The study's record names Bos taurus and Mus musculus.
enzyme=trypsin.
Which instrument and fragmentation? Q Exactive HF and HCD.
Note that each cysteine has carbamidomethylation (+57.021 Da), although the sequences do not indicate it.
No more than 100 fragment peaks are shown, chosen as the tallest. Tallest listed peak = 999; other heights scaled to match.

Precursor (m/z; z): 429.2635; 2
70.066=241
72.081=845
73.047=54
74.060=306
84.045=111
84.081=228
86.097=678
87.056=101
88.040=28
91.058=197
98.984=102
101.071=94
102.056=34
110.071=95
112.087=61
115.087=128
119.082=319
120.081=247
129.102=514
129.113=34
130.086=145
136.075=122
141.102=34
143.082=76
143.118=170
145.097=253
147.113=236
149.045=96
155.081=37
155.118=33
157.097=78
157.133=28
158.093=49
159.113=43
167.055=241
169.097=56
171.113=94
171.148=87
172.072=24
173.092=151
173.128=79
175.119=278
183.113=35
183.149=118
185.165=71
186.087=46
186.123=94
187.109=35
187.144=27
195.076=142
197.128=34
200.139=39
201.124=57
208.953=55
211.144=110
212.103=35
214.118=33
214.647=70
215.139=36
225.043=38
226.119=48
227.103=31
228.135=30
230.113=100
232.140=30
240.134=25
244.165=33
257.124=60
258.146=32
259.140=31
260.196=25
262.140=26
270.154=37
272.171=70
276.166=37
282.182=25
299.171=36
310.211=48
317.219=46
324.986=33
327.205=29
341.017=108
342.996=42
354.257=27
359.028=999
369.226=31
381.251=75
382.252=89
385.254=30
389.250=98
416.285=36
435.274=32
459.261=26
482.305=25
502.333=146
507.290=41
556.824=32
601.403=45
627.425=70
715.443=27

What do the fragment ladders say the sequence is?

The neutral mass is 856.512 Da for the 2+ precursor at m/z 429.2635.

y series, C-terminal end first, starting from the mass of water plus a proton (19.018):
y1 175.119: +156.101 = R
y2 276.166: +101.047 = T
y3 389.250: +113.084 = L/I
y4 502.333: +113.083 = L/I
y5 601.403: +99.070 = V
y6 715.443: +114.040 = N
Subtracting the last y ion from MH+: 142.08 = possibly A + A

Series: b; read from: N-terminus; start: a proton (1.007):
b2 143.082: +142.075 = possibly A + A
b3 257.124: +114.042 = N

Result: [142.075]NVLLTR, incomplete where a mass is shown. Mass does not tell L from I, so L stands for either.

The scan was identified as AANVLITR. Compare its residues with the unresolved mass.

Gap 142.075 -> AA (142.074)
Peptide mass: 856.513 Da (calculated).

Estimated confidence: 99%
Matched peaks:
mz,ion
72.081,V immonium
74.060,T immonium
86.097,L/I immonium
87.056,N immonium
112.087,R-NH3 immonium
115.087,a(2)
129.113,R immonium
143.082,b(2)
158.093,y(1)-NH3
175.119,y(1)
257.124,b(3)
259.140,y(2)-NH3
276.166,y(2)
327.205,int NVL
389.250,y(3)
502.333,y(4)
601.403,y(5)
715.443,y(6)